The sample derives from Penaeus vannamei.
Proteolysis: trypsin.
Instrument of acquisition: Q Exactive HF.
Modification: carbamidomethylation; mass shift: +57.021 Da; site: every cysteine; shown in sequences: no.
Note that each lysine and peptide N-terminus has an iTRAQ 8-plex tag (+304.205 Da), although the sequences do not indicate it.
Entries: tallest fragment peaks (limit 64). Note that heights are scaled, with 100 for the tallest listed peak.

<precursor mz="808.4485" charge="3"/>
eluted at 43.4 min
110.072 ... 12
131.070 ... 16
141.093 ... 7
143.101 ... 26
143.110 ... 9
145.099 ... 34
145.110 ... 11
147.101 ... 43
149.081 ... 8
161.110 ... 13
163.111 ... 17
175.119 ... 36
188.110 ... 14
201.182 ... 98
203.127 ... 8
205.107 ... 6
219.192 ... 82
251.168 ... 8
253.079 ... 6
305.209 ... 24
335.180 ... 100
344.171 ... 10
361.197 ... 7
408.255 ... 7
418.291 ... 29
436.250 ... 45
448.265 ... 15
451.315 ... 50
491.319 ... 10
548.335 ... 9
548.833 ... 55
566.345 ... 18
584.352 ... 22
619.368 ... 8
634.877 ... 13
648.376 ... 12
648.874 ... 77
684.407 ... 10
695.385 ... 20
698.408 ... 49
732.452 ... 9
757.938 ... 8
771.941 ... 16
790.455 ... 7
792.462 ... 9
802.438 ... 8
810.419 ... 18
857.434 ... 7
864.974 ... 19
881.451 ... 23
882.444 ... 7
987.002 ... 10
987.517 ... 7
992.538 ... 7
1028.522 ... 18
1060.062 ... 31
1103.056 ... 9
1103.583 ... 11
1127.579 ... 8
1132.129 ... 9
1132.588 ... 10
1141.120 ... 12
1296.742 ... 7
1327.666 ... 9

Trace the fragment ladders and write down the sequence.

The precursor has m/z 808.4485 and charge 3+, which gives a neutral mass of 2422.324 Da.

Take water plus a proton (19.018) as the start and read the y series from the C-terminus:
y1 451.315: +432.297 = K(+304.21)
y2 566.345: +115.030 = D
y3 695.385: +129.040 = E
y4 810.419: +115.034 = D
y5 881.451: +71.032 = A
y6 1028.522: +147.071 = F
y7 1127.579: +99.057 = V
y9 1327.666: +200.087 = perhaps A + E (order unknown)
Last y -> MH+ (whole peptide): 1095.66 = residues not identified by this step

b series from the N-terminal end, starting value H+ (1.007):
b1 436.250: +435.243 = M with the terminal +304.21
b? 1296.742: +860.492 = residues not identified by this step

The complement of y 1327.666 lies 660.42 from b 436.250: residues not identified by this step

Sequence with mass gaps: M[660.42 Da][200.087 Da]VFADEDK.

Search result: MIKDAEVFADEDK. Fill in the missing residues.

Gap 660.42 -> IK[iTRAQ8plex]D (660.411)
Gap 200.087 -> AE (200.080)
Its calculated mass is 2422.318 Da, and the precursor gives 2422.324.

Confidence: very high, 99%
Assignments: 648.874: b6++, 548.833: b4++, 451.315: y1, 698.408: b7++, 436.250: b1, 305.209: tag ion, 881.451: y5, 584.352: b5++, 695.385: y3, 864.974: b10++, 1028.522: y6, 566.345: y2, 810.419: y4, 771.941: b8++, 987.002: b12++, 491.319: b3++, 1327.666: y9, 548.335: y2-H2O, 732.452: IKDA internal, 619.368: KDA internal, 802.438: precursor-H2O+++, 1127.579: y7, 1296.742: b6, 408.255: a1